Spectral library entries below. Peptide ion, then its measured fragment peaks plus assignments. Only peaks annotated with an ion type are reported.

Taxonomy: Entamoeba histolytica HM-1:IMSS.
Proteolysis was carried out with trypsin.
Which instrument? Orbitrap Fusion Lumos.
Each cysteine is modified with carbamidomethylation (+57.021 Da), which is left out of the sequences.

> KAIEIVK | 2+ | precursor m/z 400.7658
    [84.081 1.000] [imm(K-NH3)]
    [129.102 0.681] [y1-H2O]
    [86.096 0.581] [imm(L/I)]
    [147.113 0.442] [y1]
    [672.428 0.300] [y6]
    [130.086 0.247] [y1-NH3]
    [392.252 0.199] [p-NH3^2]
    [601.392 0.126] [y5]
    [314.171 0.114] [internal AIE]
    [427.254 0.096] [internal AIEI]
    [425.238 0.093] [b4-NH3]
    [84.044 0.083] [imm(E-H2O)]
    [246.182 0.078] [y2]
    [555.350 0.071] [b5]
    [183.113 0.070] [b2-NH3]
    [538.325 0.054] [b5-NH3]
    [488.309 0.049] [y4]
    [359.266 0.046] [y3]
    [101.107 0.046] [a1]
    [102.055 0.042] [imm(E)]
    [442.265 0.041] [b4]
    [654.419 0.040] [b6]
    [527.354 0.032] [a5]
    [356.221 0.030] [internal IEI]
    [200.139 0.026] [b2]
    [455.287 0.023] [internal IEIV]
    [296.198 0.023] [b3-NH3]
Assignment confidence: 99%

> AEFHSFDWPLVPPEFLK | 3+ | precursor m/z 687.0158
    [730.413 1.000] [y6]
    [1020.419 0.316] [b8]
    [834.341 0.253] [b7]
    [365.711 0.209] [y6^2]
    [159.092 0.197] [imm(W)]
    [633.359 0.179] [y5]
    [829.479 0.158] [y7]
    [211.144 0.148] [internal PL]
    [183.149 0.148] [internal PL-CO]
    [559.241 0.110] [b9^2]
    [471.223 0.098] [internal PPEF]
    [584.308 0.091] [internal PPEFL]
    [1230.558 0.091] [b10]
    [374.171 0.079] [internal PEF]
    [712.404 0.078] [y6-H2O]
    [992.425 0.072] [a8]
    [485.214 0.064] [b4]
    [227.103 0.062] [internal PE]
    [1002.412 0.056] [b8-H2O]
    [816.335 0.055] [b7-H2O]
    [510.714 0.051] [b8^2]
    [197.129 0.049] [internal VP]
    [407.265 0.042] [y3]
    [942.566 0.040] [y8]
    [324.155 0.037] [internal PPE]
    [457.219 0.036] [a4]
    [1039.617 0.036] [y9]
    [195.114 0.036] [internal PP]
    [260.197 0.032] [y2]
    [487.192 0.031] [internal HSFD]
Assignment confidence: 99%

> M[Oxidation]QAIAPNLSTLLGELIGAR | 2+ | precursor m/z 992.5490
    [1453.838 1.000] [y14]
    [347.138 0.742] [b3]
    [276.101 0.458] [b2]
    [1524.877 0.416] [y15]
    [460.223 0.300] [b4]
    [1638.952 0.160] [y16 13C]
    [1637.958 0.136] [y16]
    [1129.661 0.122] [y11]
    [1709.003 0.109] [y17]
    [828.492 0.102] [y8]
    [715.406 0.093] [y7]
    [175.119 0.089] [y1]
    [531.260 0.087] [b5]
    [396.223 0.078] [b4-CH4SO]
    [303.179 0.075] [y3]
Assignment confidence: 99%